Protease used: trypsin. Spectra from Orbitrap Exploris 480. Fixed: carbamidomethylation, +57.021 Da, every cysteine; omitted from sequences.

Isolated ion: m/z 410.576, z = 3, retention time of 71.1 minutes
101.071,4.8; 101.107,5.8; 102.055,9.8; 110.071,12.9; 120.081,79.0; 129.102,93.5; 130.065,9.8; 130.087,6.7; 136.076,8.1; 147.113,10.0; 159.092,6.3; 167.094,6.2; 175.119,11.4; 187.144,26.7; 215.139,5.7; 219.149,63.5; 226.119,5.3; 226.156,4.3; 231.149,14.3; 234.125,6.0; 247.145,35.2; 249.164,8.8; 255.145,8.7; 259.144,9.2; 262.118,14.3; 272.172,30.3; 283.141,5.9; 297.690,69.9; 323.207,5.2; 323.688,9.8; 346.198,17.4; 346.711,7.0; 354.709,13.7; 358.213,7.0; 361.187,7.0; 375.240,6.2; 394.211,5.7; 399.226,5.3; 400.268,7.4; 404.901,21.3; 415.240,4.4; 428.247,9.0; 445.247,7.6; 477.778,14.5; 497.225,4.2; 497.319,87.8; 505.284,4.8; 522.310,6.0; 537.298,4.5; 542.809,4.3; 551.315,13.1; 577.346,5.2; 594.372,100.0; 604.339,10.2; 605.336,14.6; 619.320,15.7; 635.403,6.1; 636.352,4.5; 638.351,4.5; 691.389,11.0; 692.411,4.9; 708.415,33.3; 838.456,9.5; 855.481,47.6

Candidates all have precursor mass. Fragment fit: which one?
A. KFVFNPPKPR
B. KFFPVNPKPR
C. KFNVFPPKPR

Choice A (KFVFNPPKPR).

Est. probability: 0.99
Peak labels: a1 = 101.107, imm F = 120.081, y1 = 175.119, int FV-CO = 219.149, int PK = 226.156, int FN-CO = 234.125, int FV = 247.145, y4²⁺ = 249.164, y2-NH3 = 255.145, b2-NH3 = 259.144, int FN = 262.118, y2 = 272.172, y5²⁺ = 297.690, int PPK = 323.207, y6-NH3²⁺ = 346.198, y6²⁺ = 354.709, b3-NH3 = 358.213, int VFN = 361.187, b3 = 375.240, int FVF = 394.211, y3 = 400.268, precursor-NH3³⁺ = 404.901, y7²⁺ = 428.247, y8²⁺ = 477.778, y4 = 497.319, b4-NH3 = 505.284, b4 = 522.310, y9²⁺ = 551.315, y5-NH3 = 577.346, y5 = 594.372, b5-NH3 = 619.320, b5 = 636.352, y6-NH3 = 691.389, y6 = 708.415, y7-NH3 = 838.456, y7 = 855.481